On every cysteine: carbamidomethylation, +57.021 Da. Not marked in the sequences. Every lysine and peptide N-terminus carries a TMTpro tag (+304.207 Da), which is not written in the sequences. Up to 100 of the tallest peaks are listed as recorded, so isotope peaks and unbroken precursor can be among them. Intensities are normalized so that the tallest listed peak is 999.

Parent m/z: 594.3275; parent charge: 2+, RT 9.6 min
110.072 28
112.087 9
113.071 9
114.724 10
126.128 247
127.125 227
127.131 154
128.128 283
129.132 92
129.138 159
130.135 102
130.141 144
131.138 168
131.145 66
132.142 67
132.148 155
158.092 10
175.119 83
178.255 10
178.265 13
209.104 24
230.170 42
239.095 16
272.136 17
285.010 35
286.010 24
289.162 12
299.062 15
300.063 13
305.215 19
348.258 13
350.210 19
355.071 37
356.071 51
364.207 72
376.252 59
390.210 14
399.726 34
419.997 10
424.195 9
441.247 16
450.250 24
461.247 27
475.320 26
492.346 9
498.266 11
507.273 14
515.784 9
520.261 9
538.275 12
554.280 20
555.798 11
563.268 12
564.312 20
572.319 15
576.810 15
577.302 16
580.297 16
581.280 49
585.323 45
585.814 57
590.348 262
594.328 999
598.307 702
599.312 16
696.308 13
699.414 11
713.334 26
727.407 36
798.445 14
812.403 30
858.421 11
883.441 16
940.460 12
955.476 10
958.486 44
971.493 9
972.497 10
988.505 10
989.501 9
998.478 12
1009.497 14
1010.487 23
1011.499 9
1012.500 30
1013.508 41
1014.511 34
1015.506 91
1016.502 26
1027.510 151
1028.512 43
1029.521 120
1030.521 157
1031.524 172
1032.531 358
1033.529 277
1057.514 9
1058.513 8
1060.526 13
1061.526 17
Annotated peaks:
175.12  y1
289.16  y2
390.21  y3
461.25  y4
598.31  y5
713.33  y6
812.40  y7
376.25  b1
475.32  b2
590.35  b3
727.41  b4
364.21  b4^2+
798.45  b5
399.73  b5^2+
450.25  b6^2+
507.27  b7^2+
158.09  y1-NH3
272.14  y2-NH3
580.30  y5-H2O
581.28  y5-NH3
696.31  y6-NH3
441.25  b6-H2O^2+
498.27  b7-H2O^2+
348.26  a1
699.41  a4
585.32  prec-H2O^2+
585.81  prec-NH3^2+
594.33  prec^2+
209.10  int HA
424.20  int HATN
110.07  immonium H
112.09  immonium R-NH3
305.22  tag ion
126.13  reporter
127.13  reporter
127.13  reporter
128.13  reporter
129.13  reporter
129.14  reporter
130.14  reporter
130.14  reporter
131.14  reporter
131.15  reporter
132.14  reporter
132.15  reporter
599.31  y5 isotope
Candidate peptides:
1. AVDHATNR (0.99)
PTMs: only the fixed ones
Explained intensity: 68%
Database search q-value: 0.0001
Source protein: Very long-chain specific acyl-CoA dehydrogenase, mitochondrial (Acadvl, P50544)
Measured neutral mass: 1186.640 Da

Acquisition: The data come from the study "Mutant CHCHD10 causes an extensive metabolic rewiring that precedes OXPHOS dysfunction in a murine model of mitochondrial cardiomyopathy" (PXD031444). Material from Mus musculus was analysed. Sample details: material: heart. Digest: trypsin. Run on Orbitrap Fusion Lumos, fragmented with HCD.